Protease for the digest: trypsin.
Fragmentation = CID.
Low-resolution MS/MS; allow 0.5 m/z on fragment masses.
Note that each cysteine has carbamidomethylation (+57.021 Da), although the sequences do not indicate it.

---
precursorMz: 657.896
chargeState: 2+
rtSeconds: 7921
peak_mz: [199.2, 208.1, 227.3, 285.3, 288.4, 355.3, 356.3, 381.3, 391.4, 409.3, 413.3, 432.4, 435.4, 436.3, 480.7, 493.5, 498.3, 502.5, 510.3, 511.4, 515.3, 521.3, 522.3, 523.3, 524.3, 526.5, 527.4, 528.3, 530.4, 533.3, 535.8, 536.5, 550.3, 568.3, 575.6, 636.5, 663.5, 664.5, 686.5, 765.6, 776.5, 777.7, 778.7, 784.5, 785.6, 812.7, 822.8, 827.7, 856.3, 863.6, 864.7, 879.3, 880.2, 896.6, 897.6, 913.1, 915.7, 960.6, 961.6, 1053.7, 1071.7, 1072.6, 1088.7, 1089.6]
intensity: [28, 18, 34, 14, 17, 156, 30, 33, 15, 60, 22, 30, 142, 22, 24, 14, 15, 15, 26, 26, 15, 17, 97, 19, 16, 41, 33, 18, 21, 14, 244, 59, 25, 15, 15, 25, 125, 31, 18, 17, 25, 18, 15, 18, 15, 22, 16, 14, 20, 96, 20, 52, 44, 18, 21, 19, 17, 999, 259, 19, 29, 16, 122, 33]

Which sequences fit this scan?
1) LIQPSLLDFLR, 99%

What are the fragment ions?
mz,ion
960.6,y8
961.6,y8 isotope
535.8,y9-H2O 2+
355.3,b3
435.4,y3 or b4-NH3
663.5,y5
1088.7,y9
522.3,b5-NH3
863.6,y7
227.3,b2
1089.6,y9 isotope
664.5,y5 isotope
356.3,b3 isotope
432.4,y7 2+
1071.7,y9-NH3
199.2,a2
511.4,a5
550.3,y4
776.5,y6
864.7,y7 isotope
523.3,b5-NH3 isotope
1072.6,y9-NH3 isotope

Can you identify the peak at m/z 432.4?
At m/z 432.4 the ion is y7 2+, which denotes the last 7 residues (SLLDFLR), charge 2+.

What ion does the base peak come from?
The signal at m/z 960.6 is annotated y8: the last 8 residues (PSLLDFLR), charge 1+.

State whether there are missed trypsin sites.
None.